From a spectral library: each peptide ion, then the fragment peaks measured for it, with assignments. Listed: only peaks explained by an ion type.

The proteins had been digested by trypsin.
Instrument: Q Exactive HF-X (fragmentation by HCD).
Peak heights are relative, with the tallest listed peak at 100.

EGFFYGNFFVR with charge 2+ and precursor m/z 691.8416
102.057 2 a1
120.083 100 imm(F)
136.078 9 imm(Y)
169.063 6 b2-H2O
175.121 16 y1
187.074 17 b2
267.153 9 int. FF-CO
274.191 3 y2
283.148 6 int. FY-CO
295.149 3 int. FF
306.148 2 a3
311.142 2 int. FY
316.131 5 b3-H2O
334.144 16 b3
421.262 4 y3
463.203 5 b4-H2O
568.331 4 y4
722.368 3 y6-NH3
739.398 52 y6
885.446 2 y7-NH3
902.464 48 y7
1049.534 25 y8
Certainty: firm, 99%

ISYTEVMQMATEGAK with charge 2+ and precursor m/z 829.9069
129.104 29 y1-H2O
130.088 7 y1-NH3
136.078 100 imm(Y)
147.115 16 y1
173.131 10 a2
201.126 15 b2
275.177 8 y3
312.159 10 int. TEV-H2O
330.170 9 int. TEV
346.181 9 b3-H2O
505.264 11 y5
576.310 12 y6
707.349 13 y7
835.404 23 y8
966.452 30 y9
1065.520 17 y10
1194.569 11 y11
1295.617 9 y12
Certainty: firm, 99%

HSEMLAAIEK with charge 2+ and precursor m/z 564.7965
102.057 12 imm(E)
104.055 11 imm(M)
110.073 100 imm(H)
129.104 41 y1-H2O
130.088 25 y1-NH3
147.115 46 y1
215.142 6 int. IE-CO
225.102 30 b2
243.137 7 int. IE
258.149 32 y2-H2O
276.160 22 y2
389.245 12 y3
460.284 9 y4
485.187 5 b4
531.321 6 y5
555.792 37 precursor-H2O²⁺
598.273 9 b5
669.313 17 b6
722.341 9 b7-H2O
740.351 37 b7
835.422 19 b8-H2O
853.432 12 b8
904.493 13 y8
991.527 25 y9
Certainty: firm, 99%